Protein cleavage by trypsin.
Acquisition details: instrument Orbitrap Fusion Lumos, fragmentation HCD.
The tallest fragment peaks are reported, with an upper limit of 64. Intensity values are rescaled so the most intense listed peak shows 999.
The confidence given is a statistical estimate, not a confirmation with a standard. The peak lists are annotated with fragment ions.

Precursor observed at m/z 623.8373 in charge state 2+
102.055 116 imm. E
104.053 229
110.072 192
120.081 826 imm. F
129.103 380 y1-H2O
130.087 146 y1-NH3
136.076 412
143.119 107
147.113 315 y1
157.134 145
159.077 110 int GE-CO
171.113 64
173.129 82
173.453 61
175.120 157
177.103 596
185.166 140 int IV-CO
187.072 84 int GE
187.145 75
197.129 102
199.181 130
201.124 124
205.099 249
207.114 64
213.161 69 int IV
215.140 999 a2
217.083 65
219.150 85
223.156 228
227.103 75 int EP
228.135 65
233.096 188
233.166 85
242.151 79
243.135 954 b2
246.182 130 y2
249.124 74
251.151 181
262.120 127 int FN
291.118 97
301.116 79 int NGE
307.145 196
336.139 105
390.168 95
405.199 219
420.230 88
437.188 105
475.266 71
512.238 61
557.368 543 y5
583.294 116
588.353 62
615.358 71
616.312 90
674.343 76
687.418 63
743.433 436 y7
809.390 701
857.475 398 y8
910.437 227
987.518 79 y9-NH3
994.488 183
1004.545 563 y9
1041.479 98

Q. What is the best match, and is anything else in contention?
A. LEFNGEPTIVK (0.99)